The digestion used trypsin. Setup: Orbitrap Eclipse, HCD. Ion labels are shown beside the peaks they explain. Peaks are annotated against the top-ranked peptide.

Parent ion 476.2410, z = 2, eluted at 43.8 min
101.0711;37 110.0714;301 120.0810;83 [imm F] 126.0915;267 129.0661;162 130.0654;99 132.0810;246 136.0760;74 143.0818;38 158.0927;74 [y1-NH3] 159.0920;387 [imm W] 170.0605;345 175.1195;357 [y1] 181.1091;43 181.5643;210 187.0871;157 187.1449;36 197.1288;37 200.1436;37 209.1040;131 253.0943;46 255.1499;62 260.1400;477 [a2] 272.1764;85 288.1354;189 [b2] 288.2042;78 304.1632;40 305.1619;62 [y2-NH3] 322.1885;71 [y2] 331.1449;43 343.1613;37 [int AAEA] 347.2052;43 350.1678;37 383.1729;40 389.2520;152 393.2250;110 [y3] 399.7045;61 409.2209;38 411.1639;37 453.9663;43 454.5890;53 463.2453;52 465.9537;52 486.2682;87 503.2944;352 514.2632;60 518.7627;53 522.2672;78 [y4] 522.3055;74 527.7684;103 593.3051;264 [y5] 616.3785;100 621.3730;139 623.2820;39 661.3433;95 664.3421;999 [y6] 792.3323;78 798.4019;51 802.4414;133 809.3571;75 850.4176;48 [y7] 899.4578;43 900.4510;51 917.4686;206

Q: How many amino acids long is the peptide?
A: 8 residues.

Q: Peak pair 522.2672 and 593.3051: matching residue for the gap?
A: The observed gap, 71.0379, agrees with the residue mass of alanine (A), 71.0371.

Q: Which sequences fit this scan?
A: TWAAEAFR
Confidence: high
Alternative assignments: none found

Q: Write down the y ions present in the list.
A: y1, y2, y3, y4, y5, y6 and y7.

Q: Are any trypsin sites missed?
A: It has none.

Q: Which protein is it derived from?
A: 5-methyltetrahydropteroyltriglutamate--homocysteine methyltransferase (MET6, P05694), residues 633 to 640.